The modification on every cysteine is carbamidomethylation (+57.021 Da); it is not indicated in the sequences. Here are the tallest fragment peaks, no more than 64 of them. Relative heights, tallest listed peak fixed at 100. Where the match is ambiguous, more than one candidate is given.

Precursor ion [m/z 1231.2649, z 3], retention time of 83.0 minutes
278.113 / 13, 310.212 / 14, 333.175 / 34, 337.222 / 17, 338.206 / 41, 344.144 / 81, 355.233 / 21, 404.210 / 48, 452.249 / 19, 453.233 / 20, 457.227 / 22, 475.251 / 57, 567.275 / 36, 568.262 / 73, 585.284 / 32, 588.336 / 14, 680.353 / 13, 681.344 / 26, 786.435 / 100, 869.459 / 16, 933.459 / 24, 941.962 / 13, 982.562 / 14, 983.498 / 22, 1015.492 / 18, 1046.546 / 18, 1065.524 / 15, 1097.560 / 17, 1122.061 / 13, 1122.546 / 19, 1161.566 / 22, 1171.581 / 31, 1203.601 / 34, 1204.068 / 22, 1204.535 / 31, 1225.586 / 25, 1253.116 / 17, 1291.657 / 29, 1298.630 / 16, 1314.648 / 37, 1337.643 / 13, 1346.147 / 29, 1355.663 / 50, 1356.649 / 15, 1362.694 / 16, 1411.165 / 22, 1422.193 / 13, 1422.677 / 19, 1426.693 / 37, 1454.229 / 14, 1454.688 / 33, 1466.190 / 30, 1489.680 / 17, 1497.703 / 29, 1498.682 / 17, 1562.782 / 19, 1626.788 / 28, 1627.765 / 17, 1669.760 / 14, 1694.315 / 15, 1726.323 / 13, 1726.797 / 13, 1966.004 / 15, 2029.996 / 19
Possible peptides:
1) QILDDLSSEGEVYNVFQQSLAGHDLM(ox)PTLAAGEK (near certain)
Precursor error: +0.1 ppm
Matched intensity: 72%
Cleavages seen: 21 of 33
Protein match: Nephrocystin 3-like N-terminal domain-containing protein (ASPBRDRAFT_162737, A0A1L9U5M6)
Taxon: Aspergillus brasiliensis
Precursor neutral mass: 3690.773 Da
Order not shown by the fragments: Q1-L3, S7-E9, G10-E11, N14-V15, S19-L20, P27-T28, G32-K34
Assignments:
internal YN 278.113
y3+ 333.175
b3-H2O+ 337.222
b3-NH3+ 338.206
internal LDD 344.144
b3+ 355.233
y4+ 404.210
b4-H2O+ 452.249
b4-NH3+ 453.233
internal ILDD 457.227
y5+ 475.251
b5-H2O+ 567.275
b5-NH3+ 568.262
b5+ 585.284
y6+ 588.336
b6-H2O+ 680.353
b6-NH3+ 681.344
y8+ 786.435
y9+ 933.459
y18++ 941.962
y19-CH4SO++ 983.498
y19++ 1015.492
y10+ 1046.546
y21++ 1122.061
y11+ 1161.566
y22-CH4SO++ 1171.581
y22++ 1203.601
parent-NH3+++ 1225.586
y23++ 1253.116
y13-CH4SO+ 1291.657
y12+ 1298.630
y13-H2O+ 1337.643
y25++ 1346.147
y13+ 1355.663
y14-CH4SO+ 1362.694
y14+ 1426.693
y28++ 1497.703
y16+ 1626.788
y19-CH4SO+ 1966.004
y19+ 2029.996

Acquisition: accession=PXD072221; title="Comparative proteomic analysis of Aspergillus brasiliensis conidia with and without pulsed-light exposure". Source species: Aspergillus brasiliensis CBS 101740. Conditions of this sample: strain: CBS 101740; material: conidia; treatment: untreated control; dose: 0 J/cm2. The proteins were cleaved with trypsin. The measurements were made on Q Exactive HF.